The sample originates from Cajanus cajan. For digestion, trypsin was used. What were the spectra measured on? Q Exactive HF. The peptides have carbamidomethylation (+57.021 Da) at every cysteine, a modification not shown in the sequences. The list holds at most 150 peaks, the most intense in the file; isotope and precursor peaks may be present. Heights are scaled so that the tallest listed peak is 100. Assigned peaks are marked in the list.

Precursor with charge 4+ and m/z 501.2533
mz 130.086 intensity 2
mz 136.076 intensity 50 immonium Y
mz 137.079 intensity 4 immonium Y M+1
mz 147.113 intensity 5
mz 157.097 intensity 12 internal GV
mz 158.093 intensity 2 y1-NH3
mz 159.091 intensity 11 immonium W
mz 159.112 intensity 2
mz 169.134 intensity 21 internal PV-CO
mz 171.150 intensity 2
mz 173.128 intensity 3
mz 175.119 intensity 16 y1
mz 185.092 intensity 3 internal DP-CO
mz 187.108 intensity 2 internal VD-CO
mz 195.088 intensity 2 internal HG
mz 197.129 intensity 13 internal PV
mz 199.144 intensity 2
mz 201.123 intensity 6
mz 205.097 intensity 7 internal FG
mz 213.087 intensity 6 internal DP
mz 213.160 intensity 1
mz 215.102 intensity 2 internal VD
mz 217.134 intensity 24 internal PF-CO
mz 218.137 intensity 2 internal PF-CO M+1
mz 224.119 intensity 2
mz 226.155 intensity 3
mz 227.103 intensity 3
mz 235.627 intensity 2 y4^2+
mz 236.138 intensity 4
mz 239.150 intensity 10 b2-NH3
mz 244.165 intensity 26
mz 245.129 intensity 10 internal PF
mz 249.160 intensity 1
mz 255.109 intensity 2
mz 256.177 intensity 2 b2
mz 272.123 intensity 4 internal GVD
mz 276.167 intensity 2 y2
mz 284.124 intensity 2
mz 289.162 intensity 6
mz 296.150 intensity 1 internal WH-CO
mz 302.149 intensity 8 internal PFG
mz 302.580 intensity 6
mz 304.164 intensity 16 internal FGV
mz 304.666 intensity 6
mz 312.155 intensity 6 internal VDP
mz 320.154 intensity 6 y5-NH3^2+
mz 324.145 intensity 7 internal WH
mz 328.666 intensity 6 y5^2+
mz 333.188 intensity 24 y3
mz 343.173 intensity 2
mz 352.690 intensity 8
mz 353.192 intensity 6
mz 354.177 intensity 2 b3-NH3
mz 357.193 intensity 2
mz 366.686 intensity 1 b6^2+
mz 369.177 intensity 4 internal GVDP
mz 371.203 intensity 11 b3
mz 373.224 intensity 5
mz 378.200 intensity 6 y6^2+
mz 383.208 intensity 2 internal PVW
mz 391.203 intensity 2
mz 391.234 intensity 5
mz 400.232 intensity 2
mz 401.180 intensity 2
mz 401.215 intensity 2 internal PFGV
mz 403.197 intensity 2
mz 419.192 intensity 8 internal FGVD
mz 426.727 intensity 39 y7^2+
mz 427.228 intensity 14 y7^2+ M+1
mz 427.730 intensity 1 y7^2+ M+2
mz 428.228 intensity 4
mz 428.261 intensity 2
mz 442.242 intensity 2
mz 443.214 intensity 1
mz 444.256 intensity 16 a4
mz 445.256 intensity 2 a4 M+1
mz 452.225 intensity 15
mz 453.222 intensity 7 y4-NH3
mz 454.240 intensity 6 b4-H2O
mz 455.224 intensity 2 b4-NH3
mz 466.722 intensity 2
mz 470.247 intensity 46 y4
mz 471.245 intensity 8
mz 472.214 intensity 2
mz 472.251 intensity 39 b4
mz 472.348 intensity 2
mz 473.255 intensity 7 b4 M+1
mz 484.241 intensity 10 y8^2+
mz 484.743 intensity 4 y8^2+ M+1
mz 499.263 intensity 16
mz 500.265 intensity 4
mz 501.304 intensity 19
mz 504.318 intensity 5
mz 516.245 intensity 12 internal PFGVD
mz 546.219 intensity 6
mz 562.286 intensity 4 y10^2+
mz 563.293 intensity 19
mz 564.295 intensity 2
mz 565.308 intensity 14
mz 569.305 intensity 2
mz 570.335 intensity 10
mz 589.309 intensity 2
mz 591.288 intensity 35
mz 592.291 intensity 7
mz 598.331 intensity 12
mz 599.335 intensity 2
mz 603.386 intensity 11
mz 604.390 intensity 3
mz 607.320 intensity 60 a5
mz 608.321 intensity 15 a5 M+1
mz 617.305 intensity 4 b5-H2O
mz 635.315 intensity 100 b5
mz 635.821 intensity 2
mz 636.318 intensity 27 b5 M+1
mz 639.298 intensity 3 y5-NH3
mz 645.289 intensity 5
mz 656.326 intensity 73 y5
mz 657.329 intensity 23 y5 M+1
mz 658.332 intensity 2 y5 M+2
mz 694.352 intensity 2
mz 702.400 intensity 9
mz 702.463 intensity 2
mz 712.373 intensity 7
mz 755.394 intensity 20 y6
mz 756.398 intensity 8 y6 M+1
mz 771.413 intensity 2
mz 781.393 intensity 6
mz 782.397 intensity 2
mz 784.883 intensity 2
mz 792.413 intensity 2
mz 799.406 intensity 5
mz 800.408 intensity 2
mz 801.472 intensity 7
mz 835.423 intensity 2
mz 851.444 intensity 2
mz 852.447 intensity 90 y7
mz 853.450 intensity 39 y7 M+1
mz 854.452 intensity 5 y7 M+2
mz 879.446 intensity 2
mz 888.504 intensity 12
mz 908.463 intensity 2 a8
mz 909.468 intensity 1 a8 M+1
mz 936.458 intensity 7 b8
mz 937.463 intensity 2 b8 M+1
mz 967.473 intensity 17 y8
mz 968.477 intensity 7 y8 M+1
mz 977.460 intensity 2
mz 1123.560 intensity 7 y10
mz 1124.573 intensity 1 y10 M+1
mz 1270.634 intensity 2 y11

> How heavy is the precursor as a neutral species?
2000.984 Da, i.e. (m/z − 1.00728) × 4.

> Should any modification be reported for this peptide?
No modification to report.

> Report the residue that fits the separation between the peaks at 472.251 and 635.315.
Spacing 163.064 -> tyrosine (Y), residue mass 163.063.

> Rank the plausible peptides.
{"VRDTYPFGVDPVWHGTR": "99%"}

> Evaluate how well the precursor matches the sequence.
Taking 501.2537 as the calculated m/z, the error equals -0.8 ppm.

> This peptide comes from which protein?
V-type proton ATPase subunit a (KK1_021880, A0A151TMK3), residues 518 to 534.

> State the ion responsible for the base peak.
The peak at m/z 635.315 is the ion b5, which here means the first 5 residues (VRDTY), charge 1+.